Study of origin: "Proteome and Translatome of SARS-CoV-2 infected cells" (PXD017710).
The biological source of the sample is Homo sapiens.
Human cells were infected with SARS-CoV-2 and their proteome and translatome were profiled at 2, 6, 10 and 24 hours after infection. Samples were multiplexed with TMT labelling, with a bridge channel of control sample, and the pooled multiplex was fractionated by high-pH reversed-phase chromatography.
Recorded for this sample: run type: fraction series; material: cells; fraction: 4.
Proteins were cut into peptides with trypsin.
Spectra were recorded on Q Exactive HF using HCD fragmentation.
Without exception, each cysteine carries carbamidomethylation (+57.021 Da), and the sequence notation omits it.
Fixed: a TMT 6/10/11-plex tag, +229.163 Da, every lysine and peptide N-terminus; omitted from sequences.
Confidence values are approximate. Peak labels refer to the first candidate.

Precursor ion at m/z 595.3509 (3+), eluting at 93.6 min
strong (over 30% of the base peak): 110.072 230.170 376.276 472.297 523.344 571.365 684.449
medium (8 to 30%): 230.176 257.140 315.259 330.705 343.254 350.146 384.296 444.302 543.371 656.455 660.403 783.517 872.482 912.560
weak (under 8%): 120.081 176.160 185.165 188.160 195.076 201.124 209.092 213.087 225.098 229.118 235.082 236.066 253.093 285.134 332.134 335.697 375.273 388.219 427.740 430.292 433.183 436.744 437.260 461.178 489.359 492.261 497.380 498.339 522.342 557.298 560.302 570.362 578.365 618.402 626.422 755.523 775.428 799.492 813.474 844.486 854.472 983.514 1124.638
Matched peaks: 110.072 (imm(H)), 120.081 (imm(F)), 201.124 (Q(+0.98)V-28 internal), 213.087 (PD internal), 225.098 (DH-28 internal), 229.118 (Q(+0.98)V internal), 230.170 (cleaved tag), 253.093 (DH internal), 257.140 (HF-28 internal), 285.134 (HF internal), 315.259 (a1), 330.705 (y3^2), 343.254 (b1), 350.146 (PDH internal), 376.276 (y1), 388.219 (y4^2), 427.740 (y5-18^2), 436.744 (y5^2), 444.302 (a2), 472.297 (b2), 492.261 (y6-18^2), 523.344 (y2), 543.371 (a3), 571.365 (b3), 656.455 (a4), 660.403 (y3), 684.449 (b4), 755.523 (a5), 775.428 (y4), 783.517 (b5), 854.472 (y5-18), 872.482 (y5), 912.560 (b6), 983.514 (y6-18), 1124.638 (b8)
Potential peptides: {"IQ(+0.98)VLVEPDHFK": "99%"}
Molecular formula: C78[13C]8H136N16[15N]2O22
Calculated mass: 1783.0286 Da
Mass error: +1.3 ppm
Intensity explained: 84%
Backbone bonds with an ion: 10 of 10
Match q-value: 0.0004
Protein: Galectin-3 (LGALS3, P17931)
Protein positions: 200-210